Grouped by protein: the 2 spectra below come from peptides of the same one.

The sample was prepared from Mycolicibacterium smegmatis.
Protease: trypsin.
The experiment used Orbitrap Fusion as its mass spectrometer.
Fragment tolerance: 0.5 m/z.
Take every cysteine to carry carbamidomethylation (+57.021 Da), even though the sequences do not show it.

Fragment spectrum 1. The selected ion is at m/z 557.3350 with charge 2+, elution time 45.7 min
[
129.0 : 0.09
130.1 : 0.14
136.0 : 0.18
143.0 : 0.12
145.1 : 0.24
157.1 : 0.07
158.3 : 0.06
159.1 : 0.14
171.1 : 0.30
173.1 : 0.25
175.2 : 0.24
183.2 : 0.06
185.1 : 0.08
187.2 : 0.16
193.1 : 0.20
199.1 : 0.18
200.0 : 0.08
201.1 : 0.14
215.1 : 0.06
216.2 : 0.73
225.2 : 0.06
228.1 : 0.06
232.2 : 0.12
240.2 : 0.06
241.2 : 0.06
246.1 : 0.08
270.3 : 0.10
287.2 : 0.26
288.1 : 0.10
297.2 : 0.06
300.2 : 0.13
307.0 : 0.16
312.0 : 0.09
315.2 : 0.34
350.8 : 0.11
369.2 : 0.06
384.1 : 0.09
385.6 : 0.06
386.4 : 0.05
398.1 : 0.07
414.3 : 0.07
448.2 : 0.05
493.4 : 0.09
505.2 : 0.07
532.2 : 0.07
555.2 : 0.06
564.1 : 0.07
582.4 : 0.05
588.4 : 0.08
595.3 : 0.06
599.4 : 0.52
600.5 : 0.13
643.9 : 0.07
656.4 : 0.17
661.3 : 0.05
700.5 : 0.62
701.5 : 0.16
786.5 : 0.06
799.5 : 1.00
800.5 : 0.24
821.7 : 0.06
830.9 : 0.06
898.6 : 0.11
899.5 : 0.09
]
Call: SGAVVTPTIIR
Chance of being right: 99%
Other candidates: none
Interpreted peaks:
175.2	y1
599.4	y5
300.2	y5^2
700.5	y6
350.8	y6^2
799.5	y7
898.6	y8
145.1	b2
216.2	b3
315.2	b4
414.3	b5
157.1	y1-18
270.3	y2-18
582.4	y5-17
297.2	b4-18
287.2	a4
600.5	y5 13C
701.5	y6 13C
800.5	y7 13C

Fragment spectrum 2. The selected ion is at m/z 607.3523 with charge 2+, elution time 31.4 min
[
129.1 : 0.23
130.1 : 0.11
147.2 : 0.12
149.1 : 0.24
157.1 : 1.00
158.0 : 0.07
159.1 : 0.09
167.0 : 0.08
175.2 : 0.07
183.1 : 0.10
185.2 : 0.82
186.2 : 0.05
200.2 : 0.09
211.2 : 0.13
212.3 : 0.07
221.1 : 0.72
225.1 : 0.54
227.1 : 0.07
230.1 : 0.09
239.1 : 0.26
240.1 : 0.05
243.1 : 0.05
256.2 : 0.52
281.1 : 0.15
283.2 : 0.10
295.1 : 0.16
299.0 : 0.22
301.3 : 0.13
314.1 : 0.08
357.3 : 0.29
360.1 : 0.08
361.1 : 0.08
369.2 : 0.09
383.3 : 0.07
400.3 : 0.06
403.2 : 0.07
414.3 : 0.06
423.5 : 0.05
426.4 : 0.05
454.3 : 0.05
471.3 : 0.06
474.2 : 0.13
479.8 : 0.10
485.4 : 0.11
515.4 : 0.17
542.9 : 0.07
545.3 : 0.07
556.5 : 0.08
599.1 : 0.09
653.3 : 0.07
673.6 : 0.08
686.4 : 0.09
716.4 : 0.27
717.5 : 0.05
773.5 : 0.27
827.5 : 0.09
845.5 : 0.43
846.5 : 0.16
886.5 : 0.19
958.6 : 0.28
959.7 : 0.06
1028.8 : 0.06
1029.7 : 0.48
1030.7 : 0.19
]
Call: AIALECAKPIK
Chance of being right: 99%
Other candidates: none
Interpreted peaks:
147.2	y1
357.3	y3
485.4	y4
556.5	y5
716.4	y6
845.5	y7
423.5	y7^2
958.6	y8
479.8	y8^2
1029.7	y9
515.4	y9^2
185.2	b2
256.2	b3
369.2	b4
129.1	y1-18
827.5	y7-18
414.3	y7-18^2
157.1	a2
717.5	y6 13C
846.5	y7 13C
959.7	y8 13C
1030.7	y9 13C

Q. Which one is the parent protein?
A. Aldehyde Dehydrogenase (MSMEI_2110, I7FAK0).

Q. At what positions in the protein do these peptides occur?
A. AIALECAKPIK (92-102), SGAVVTPTIIR (362-372).

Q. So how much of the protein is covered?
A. The peptides cover 22 of the 480 residues, i.e. 5%.